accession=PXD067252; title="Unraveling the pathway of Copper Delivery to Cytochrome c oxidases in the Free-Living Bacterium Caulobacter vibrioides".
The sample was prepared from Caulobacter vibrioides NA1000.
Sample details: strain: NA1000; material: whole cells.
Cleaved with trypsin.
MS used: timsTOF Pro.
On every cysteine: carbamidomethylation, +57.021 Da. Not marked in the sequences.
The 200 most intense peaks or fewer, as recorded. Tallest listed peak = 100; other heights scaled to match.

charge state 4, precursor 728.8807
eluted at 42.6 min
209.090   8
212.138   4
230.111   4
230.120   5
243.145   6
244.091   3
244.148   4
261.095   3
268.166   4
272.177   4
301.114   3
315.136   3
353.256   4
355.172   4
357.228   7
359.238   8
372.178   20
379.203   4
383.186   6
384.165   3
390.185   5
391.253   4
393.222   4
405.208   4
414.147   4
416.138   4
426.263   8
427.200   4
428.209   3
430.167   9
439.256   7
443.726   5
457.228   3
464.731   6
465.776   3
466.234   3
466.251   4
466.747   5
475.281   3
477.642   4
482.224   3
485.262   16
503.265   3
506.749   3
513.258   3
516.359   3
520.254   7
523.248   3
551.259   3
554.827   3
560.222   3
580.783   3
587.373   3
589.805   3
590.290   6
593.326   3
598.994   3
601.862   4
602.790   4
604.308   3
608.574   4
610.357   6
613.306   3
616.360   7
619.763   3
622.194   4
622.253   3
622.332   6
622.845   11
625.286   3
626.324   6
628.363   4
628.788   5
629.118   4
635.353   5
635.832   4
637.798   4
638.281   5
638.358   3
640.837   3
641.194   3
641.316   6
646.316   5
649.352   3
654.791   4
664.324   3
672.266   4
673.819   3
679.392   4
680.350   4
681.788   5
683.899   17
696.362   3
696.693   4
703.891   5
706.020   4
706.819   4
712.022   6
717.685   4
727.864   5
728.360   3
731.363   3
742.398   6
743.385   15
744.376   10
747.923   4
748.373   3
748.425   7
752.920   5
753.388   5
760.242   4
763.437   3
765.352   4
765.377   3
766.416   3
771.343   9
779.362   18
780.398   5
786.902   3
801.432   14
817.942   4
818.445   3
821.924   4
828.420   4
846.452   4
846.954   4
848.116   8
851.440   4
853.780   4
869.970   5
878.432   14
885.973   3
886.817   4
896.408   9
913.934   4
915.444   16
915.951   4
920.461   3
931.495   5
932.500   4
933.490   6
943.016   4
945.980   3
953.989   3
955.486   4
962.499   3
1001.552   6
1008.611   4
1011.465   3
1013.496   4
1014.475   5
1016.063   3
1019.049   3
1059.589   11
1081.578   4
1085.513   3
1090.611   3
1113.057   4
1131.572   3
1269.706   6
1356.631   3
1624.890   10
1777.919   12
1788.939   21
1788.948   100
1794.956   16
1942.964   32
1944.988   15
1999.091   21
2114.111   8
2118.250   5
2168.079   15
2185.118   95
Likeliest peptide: EELIWQDPIPAVDHPLADDKDIAALK
How sure: 90%
Mods: none
Chemical formula: C132H206N32O42
Calculated mass: 2911.4967 Da
Error: -1.0 ppm
Backbone bonds with an ion: 8 of 25
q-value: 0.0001
Peak identities: 268.166 is internal-PAV; 372.178 is b3; 485.262 is b4; 520.254 is internal-PAVDH; 635.353 is y12^2; 703.891 is y13^2; 846.452 is y16^2; 846.954 is y16^2 iso1; 885.973 is y17-H2O^2; 896.408 is b7-H2O; 943.016 is y18-NH3^2; 953.989 is b17-H2O^2; 1269.706 is y12; 1788.948 is y17; 1999.091 is y19; 2114.111 is y20